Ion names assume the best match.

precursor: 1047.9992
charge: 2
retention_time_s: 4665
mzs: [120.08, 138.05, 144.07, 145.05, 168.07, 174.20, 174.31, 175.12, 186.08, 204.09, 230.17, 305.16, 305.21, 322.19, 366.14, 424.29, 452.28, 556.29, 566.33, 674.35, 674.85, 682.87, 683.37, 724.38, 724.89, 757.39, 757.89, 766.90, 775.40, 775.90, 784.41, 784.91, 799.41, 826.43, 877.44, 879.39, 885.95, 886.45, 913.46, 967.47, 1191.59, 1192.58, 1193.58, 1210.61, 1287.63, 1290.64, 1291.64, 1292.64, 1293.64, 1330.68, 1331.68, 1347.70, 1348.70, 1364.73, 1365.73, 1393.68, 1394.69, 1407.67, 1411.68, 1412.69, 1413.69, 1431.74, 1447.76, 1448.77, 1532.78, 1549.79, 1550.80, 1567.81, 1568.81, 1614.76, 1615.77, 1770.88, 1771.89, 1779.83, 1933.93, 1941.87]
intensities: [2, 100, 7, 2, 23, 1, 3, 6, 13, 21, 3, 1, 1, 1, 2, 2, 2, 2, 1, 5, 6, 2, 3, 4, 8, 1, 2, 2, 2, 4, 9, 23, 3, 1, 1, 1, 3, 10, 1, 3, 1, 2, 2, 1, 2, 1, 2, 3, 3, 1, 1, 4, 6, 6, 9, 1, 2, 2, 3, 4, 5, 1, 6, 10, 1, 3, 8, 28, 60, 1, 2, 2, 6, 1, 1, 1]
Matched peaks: 138.05 [HexNAc fragment oxonium], 1567.81 [Y1+], 168.07 [HexNAc-2H2O oxonium], 204.09 [HexNAc oxonium], 186.08 [HexNAc-H2O oxonium], 1365.73 [Y0+ iso1], 784.41 [Y1++], 144.07 [HexNAc fragment oxonium], 1364.73 [Y0+], 175.12 [y1+], 683.37 [Y0++ iso1], 885.95 [Y2++], 799.41 [y7+], 120.08 [Imm-F], 452.28 [b1+], 682.87 [Y0++], 366.14 [HexHexNAc oxonium], 556.29 [y4+], 1770.88 [Y2+], 424.29 [a1+], 305.21 [whole tag], 305.16 [y2-NH3+], 566.33 [b2+], 913.46 [y8+], 322.19 [y2+]
Likeliest peptide: [TMTpro]-FN[Glycan:HexNAc2Hex2]GSVSFFR
Assignment confidence: 0.90
Close rivals: n/a
Modifications: a TMTpro tag on the N-terminus and an N-glycan of composition HexNAc2Hex2 on N2; Molecular formula: C86[13C]7H140N16[15N]2O36; Theoretical neutral mass: 2093.9853 Da; Explained intensity: 52%; Protein match: Microfibril-associated glycoprotein 4 (MFAP4, P55083); Taxon: Homo sapiens

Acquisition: Organism(s): Homo sapiens. The protease used was trypsin. Spectra from Orbitrap Exploris 480, fragmentation method HCD.